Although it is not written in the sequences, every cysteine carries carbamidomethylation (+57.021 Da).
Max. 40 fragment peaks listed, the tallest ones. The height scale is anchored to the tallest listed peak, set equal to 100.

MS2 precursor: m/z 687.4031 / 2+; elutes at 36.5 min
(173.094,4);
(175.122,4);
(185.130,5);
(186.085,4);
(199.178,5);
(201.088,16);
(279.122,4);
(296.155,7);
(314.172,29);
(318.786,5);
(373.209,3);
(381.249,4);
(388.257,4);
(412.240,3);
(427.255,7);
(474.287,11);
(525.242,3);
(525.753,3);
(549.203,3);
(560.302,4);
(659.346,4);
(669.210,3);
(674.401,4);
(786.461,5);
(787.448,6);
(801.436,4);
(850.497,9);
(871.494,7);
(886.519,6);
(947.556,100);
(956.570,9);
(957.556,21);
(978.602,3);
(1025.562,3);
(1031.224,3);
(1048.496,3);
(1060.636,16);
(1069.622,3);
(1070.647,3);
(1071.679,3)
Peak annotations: a2 173.094, internal AI 185.130, b2 201.088, b3-18 296.155, b3 314.172, y3 388.257, b4 427.255, y8^2 474.287, y7 850.497, y8 947.556, y9 1060.636
Top hit: EAILPSVIYIQK
Match probability: 90%
Modifications: none
Elemental formula: C65H108N14O18
Calculated mass: 1372.7966 Da
Precursor mass error: -3.6 ppm
Intensity explained: 61%
Bonds covered: 5 of 11
Neutral mass: 1372.792 Da
Order taken from the database: E1-A2, S6-Y9, I10-K12

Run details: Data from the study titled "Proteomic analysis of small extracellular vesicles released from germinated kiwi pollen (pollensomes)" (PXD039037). Biological source: Actinidia chinensis. Experimental condition: material: extracellular vesicles from pollen; treatment: germinated pollen; medium: germination medium (10% sucrose, boric acid, calcium nitrate). Protease for the digest: trypsin. Spectra from TripleTOF 6600.